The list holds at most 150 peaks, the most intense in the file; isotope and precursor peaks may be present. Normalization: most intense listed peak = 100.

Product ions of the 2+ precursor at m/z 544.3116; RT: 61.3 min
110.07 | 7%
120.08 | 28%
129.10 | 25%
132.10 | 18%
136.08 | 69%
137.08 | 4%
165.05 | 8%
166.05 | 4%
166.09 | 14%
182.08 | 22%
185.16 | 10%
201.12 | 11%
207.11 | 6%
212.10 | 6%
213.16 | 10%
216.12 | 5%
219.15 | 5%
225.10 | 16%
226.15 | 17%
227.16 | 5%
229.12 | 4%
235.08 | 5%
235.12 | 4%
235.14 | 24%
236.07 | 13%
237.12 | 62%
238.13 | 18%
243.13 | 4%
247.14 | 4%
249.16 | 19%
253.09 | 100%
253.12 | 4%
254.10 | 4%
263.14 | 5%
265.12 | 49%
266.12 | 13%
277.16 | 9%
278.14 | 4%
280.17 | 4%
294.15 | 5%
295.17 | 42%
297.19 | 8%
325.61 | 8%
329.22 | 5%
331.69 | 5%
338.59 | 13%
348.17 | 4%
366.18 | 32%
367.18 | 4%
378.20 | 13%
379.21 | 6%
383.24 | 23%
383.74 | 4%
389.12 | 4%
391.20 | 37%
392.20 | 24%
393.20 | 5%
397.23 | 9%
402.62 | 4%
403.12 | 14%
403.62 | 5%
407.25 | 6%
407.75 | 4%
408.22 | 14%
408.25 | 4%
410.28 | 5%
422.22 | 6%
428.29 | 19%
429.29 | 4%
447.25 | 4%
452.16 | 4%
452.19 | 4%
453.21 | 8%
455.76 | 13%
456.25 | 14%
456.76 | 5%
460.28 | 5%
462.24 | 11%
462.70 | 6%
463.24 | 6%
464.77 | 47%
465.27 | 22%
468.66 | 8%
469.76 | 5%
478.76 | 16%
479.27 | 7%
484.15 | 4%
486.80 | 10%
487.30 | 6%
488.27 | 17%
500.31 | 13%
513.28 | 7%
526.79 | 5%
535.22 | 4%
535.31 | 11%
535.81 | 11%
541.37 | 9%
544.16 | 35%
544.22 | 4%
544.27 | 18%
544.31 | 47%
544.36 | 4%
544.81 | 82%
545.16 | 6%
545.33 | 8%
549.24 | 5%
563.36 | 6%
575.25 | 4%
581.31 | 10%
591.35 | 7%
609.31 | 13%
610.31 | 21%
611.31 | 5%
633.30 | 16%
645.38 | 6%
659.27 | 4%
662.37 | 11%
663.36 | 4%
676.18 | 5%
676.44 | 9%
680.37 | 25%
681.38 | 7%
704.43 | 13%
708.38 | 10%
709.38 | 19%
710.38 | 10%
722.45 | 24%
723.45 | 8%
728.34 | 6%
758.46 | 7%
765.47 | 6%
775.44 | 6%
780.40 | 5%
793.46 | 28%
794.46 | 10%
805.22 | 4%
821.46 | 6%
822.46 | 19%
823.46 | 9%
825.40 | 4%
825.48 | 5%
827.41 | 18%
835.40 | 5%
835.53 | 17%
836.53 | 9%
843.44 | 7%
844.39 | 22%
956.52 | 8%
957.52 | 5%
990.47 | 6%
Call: DHISKVLYL
Chance of being right: 99%
Modified residues: none | Formula: C51H82N12O14 | Monoisotopic mass: 1086.6073 Da | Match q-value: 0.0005 | Source protein: Constitutive coactivator of peroxisome proliferator-activated receptor gamma (FAM120B, Q96EK7) | Location: 269-277 | Measured neutral mass: 1086.609 Da | Residues the ladder does not order: none
Assignments:
| m/z | ion |
|---|---|
| 253.09 | b2 |
| 136.08 | immonium Y |
| 544.31 | prec²⁺ |
| 295.17 | y2 |
| 366.18 | b3 |
| 793.46 | b7 |
| 680.37 | b6 |
| 722.45 | y6 |
| 428.29 | ISKV internal |
| 132.10 | y1 |
| 835.53 | y7 |
| 225.10 | a2 |
| 478.76 | b8²⁺ |
| 704.43 | y6-H2O |
| 535.31 | prec-H2O²⁺ |
| 662.37 | b6-H2O |
| 535.81 | prec-H2O²⁺ M+1 |
| 486.80 | y8²⁺ |
| 794.46 | b7 M+1 |
| 581.31 | b5 |
| 277.16 | y2-H2O |
| 397.23 | b7²⁺ |
| 836.53 | y7 M+1 |
| 453.21 | b4 |
| 723.45 | y6 M+1 |
| 956.52 | b8 |
| 110.07 | immonium H |
| 479.27 | b8²⁺ M+1 |
| 681.38 | b6 M+1 |
| 487.30 | y8²⁺ M+1 |
| 765.47 | a7 |
| 775.44 | b7-H2O |
| 469.76 | b8-H2O²⁺ |
| 235.08 | b2-H2O |
| 957.52 | b8 M+1 |
| 331.69 | b6-H2O²⁺ |
| 329.22 | ISK internal |
| 254.10 | b2 M+1 |
| 367.18 | b3 M+1 |
| 348.17 | b3-H2O |
| 429.29 | ISKV internal M+1 |
| 137.08 | immonium Y M+1 |

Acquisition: Biological source: Homo sapiens. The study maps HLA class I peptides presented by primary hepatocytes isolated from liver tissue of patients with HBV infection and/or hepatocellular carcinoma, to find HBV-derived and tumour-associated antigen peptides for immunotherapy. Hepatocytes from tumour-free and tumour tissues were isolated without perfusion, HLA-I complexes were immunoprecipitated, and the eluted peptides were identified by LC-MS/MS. The samples were not digested with a protease. Spectra from Orbitrap Fusion Lumos, fragmentation method HCD.